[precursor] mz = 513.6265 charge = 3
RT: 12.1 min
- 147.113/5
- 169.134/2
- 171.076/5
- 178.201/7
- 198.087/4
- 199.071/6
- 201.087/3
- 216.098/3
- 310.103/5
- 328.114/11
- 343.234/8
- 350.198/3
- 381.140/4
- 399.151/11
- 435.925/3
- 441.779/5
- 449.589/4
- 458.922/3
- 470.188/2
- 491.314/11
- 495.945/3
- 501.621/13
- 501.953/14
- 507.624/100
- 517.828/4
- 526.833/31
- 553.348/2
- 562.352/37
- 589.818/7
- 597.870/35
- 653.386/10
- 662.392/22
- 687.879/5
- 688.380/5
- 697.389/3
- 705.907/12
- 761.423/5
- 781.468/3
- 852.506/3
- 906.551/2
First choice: QSEAAAVRAPSKPVK
Chance of being right: 99%
Monoisotopic mass: 1537.8576 Da; Mass error: +0.0 ppm; Cleavages seen: 9 of 14; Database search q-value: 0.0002; Observed mass: 1537.858 Da; Residues whose order the peaks leave open: R8-K12, P13-V14
Ion assignments:
507.624 → precursor-H2O 3+
562.352 → y(11) 2+
597.870 → y(12) 2+
526.833 → y(10) 2+
662.392 → y(13) 2+
705.907 → y(14) 2+
328.114 → b(3)-NH3
399.151 → b(4)-NH3
491.314 → y(9) 2+
653.386 → y(13)-H2O 2+
343.234 → y(3)
589.818 → b(12)-H2O 2+
199.071 → b(2)-NH3
688.380 → b(14)-H2O 2+ iso1
687.879 → b(14)-H2O 2+
147.113 → y(1)
441.779 → y(8) 2+
517.828 → y(10)-H2O 2+
198.087 → b(2)-H2O
216.098 → b(2)
697.389 → y(14)-NH3 2+
201.087 → internal EA
553.348 → y(11)-H2O 2+
470.188 → b(5)-NH3

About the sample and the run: Material from Physcomitrium patens was analysed. Sample details: material: gametophore; extract: endogenous peptides. Measurement was carried out with no protease digestion. MS2 spectra: HCD, acquired on Q Exactive HF.